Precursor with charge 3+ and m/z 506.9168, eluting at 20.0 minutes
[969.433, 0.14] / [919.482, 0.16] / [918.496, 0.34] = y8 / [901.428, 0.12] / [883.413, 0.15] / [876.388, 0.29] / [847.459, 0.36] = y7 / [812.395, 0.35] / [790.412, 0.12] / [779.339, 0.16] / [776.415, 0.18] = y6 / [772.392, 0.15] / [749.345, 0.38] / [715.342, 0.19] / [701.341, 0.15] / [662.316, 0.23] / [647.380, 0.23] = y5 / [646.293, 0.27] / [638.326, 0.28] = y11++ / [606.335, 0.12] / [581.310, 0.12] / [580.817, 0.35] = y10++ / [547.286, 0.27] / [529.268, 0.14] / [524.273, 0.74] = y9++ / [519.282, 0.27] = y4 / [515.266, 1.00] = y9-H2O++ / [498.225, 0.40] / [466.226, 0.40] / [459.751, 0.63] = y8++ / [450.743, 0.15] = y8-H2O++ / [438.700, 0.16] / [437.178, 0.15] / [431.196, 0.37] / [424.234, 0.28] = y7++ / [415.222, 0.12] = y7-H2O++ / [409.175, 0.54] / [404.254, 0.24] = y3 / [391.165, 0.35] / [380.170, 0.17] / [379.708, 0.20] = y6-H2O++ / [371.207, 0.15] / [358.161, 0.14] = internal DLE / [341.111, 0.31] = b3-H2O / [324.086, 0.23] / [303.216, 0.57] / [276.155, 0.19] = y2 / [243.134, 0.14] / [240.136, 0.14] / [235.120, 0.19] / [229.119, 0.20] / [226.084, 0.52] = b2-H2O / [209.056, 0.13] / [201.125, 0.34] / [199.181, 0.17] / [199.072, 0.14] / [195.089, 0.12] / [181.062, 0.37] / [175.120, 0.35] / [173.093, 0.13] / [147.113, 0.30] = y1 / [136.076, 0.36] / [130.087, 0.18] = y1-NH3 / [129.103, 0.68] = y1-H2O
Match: ENDLEAAQ[Deamidated]KDKEK, 0.99
PTMs: deamidation on Q8
Precursor error: +5.0 ppm

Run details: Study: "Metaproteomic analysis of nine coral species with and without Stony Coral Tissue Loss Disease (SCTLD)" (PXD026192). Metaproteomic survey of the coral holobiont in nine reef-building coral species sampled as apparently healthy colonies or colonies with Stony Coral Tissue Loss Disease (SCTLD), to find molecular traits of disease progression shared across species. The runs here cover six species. Coral skeleton with tissue was lysed in 5% SDS by brushing and tip sonication, then reduced (DTT), alkylated (CAA) and trypsin-digested on micro S-traps; label-free bottom-up LC-MS/MS on an Orbitrap Fusion Lumos. Sample details: organism: Pseudodiploria strigosa; material: coral nubbin (tissue with skeleton). enzyme=trypsin. MS instrument: Orbitrap Fusion Lumos.